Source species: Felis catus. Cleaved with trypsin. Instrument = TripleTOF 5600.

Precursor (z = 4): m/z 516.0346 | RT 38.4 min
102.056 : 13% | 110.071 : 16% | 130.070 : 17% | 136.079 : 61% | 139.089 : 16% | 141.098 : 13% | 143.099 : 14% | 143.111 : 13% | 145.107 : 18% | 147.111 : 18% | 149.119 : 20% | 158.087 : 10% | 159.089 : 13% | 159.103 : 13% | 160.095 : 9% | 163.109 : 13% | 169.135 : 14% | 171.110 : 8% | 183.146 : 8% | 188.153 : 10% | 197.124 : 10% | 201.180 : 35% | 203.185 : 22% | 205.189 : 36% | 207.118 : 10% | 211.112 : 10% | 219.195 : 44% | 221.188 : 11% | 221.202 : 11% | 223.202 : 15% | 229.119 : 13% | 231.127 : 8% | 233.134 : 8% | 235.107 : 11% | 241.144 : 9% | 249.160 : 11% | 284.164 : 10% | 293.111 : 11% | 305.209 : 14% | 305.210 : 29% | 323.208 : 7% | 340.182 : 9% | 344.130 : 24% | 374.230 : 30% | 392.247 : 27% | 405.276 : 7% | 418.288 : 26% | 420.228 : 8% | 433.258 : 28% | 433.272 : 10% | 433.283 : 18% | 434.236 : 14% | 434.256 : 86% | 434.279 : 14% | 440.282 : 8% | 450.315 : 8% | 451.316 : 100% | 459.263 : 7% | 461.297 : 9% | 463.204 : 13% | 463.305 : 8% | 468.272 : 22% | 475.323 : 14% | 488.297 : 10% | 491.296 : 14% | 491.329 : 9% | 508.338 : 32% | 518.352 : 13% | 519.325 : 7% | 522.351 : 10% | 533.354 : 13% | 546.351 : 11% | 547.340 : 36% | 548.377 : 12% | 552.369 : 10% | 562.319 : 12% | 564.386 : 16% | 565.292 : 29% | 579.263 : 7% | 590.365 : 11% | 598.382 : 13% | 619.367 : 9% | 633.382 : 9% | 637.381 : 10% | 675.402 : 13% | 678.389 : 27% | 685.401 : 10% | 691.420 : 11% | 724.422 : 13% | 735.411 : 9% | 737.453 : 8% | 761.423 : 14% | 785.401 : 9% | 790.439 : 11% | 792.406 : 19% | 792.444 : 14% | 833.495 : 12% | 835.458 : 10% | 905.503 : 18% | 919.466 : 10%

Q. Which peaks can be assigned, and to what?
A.
Imm-E: 102.056
tag ion: 305.210
b1: 434.256
y1: 451.316
y2: 508.338
b2: 565.292
y3-H2O: 619.367
y3: 637.381
b5: 905.503

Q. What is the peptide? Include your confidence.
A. (itraq8)-EMLNLYIENEGK(itraq8)
Reliability: 0.99